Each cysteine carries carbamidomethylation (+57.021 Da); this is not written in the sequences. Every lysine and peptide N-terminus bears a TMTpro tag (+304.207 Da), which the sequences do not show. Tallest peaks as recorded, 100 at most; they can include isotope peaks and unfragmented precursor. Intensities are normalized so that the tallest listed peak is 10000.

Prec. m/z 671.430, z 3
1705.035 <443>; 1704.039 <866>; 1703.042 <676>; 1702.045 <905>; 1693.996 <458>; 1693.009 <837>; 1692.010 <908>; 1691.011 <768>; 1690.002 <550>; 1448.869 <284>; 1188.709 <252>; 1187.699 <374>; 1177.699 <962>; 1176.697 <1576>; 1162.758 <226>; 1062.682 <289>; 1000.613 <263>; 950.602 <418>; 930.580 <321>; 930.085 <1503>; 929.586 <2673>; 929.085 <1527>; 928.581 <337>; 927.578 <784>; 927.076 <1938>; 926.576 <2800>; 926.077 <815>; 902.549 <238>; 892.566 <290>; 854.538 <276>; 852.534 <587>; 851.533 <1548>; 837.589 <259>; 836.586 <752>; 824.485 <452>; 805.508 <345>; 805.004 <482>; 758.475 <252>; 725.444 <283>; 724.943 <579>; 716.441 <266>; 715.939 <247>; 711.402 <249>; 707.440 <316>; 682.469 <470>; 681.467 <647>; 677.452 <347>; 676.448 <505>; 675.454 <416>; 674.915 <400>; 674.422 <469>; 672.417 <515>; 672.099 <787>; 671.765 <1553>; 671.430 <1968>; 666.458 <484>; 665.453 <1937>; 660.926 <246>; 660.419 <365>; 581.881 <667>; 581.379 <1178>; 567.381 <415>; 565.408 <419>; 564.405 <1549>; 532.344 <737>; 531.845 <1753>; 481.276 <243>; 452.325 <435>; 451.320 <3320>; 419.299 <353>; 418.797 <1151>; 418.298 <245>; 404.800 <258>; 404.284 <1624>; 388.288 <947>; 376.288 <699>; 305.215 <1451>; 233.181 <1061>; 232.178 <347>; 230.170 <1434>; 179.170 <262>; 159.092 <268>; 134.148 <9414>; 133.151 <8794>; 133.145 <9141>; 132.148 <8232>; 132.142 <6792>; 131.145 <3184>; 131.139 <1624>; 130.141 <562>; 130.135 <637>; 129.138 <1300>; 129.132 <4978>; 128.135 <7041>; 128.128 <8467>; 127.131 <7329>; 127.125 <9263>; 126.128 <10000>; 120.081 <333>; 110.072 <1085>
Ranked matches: {"VKPEVWTLK": 0.99}
Modified residues: only the fixed ones
Formula: C77[13C]21H161N15[15N]6O22
Theoretical neutral mass: 2011.2652 Da
Matched intensity: 80%
Protein: Proteasome activator complex subunit 2 (PSME2, Q9UL46)
Protein's organism: Homo sapiens
Measured neutral mass: 2011.268 Da
Cleavage: one end was not made by the enzyme
Residues whose order the peaks leave open: P3-E4
Assignments:
451.320: y1
564.405: y2
665.453: y3
851.533: y4
950.602: y5
1176.697: y7
805.004: y8++
404.284: b1
836.586: b2
418.797: b2++
1062.682: b4
531.845: b4++
581.379: b5++
674.422: b6++
1448.869: b7
724.943: b7++
715.939: b7-H2O++
376.288: a1
671.430: precursor+++
758.475: KPEV internal
159.092: imm. W
305.215: tag ion
126.128: reporter ion
127.125: reporter ion
127.131: reporter ion
128.128: reporter ion
128.135: reporter ion
129.132: reporter ion
129.138: reporter ion
130.135: reporter ion
130.141: reporter ion
131.139: reporter ion
131.145: reporter ion
132.142: reporter ion
132.148: reporter ion
133.145: reporter ion
133.151: reporter ion
134.148: reporter ion
419.299: b2++ isotope
452.325: y1 isotope
532.344: b4++ isotope
565.408: y2 isotope
581.881: b5++ isotope
666.458: y3 isotope
671.765: precursor+++ isotope
672.099: precursor+++ 2nd isotope
716.441: b7-H2O++ isotope
725.444: b7++ isotope
805.508: y8++ isotope
837.589: b2 isotope
852.534: y4 isotope
1177.699: y7 isotope

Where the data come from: Biological source: Homo sapiens. Thermal proteome profiling of 20 childhood B cell precursor acute lymphoblastic leukemia cell lines was used to detect functional proteoform groups from peptide melting curves and to link proteoform thermal stability to drug sensitivity. Each TMTpro 16-plex set combines eight heating temperatures (41–63 °C) of two cell lines and was deeply fractionated by HiRIEF before LC-MS/MS. Experimental condition: material: cells; health: childhood B cell precursor acute lymphoblastic leukemia; extract: soluble protein after heat treatment; fraction: 55. Enzyme: trypsin. Acquisition: HCD on Q Exactive HF.